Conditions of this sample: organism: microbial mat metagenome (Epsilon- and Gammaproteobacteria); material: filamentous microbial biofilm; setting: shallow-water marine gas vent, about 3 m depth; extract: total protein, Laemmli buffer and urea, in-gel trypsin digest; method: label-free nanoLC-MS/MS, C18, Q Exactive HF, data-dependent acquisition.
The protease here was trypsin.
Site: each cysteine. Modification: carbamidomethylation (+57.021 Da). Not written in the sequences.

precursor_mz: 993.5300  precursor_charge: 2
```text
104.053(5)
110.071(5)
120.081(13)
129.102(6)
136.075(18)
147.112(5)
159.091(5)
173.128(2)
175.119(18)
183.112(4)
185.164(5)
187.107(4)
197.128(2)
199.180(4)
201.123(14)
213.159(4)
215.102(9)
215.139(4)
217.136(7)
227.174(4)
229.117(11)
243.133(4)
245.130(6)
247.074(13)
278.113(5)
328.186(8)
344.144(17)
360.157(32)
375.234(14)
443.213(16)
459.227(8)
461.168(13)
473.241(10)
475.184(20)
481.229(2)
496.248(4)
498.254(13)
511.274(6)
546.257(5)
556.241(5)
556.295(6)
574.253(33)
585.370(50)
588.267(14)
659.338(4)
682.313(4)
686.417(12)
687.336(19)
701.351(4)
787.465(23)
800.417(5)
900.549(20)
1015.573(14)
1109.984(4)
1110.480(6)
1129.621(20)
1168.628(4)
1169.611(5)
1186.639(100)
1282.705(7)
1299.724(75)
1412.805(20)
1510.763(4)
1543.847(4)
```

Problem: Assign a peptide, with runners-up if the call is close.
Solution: VDIDMIIGNDITTPISIR (very high)

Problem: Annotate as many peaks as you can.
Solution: 104.053 = imm(M); 173.128 = int(IS-CO); 175.119 = y1; 183.112 = int(IS-H2O); 187.107 = a2; 197.128 = int(IT-H2O); 199.180 = int(II-CO); 201.123 = int(IS); 215.102 = b2; 215.139 = int(IT); 217.136 = int(MI-CO); 227.174 = int(II); 229.117 = int(DI); 245.130 = int(MI); 247.074 = int(DM); 328.186 = b3; 344.144 = int(DID); 360.157 = int(IDM); 375.234 = y3; 443.213 = b4; 473.241 = int(IDMI); 475.184 = int(DIDM); 546.257 = a5; 556.241 = b5-H2O; 574.253 = b5; 585.370 = y5; 659.338 = a6; 686.417 = y6; 687.336 = b6; 787.465 = y7; 800.417 = b7; 900.549 = y8; 1015.573 = y9; 1129.621 = y10; 1168.628 = y11-H2O; 1169.611 = y11-NH3; 1186.639 = y11; 1282.705 = y12-NH3; 1299.724 = y12; 1412.805 = y13; 1543.847 = y14

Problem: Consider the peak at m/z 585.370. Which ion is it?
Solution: Peak m/z 585.370 -> y5: the last 5 residues (PISIR), charge 1+.

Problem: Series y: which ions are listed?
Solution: y1, y3, y5, y6, y7, y8, y9, y10, y11, y12, y13 and y14.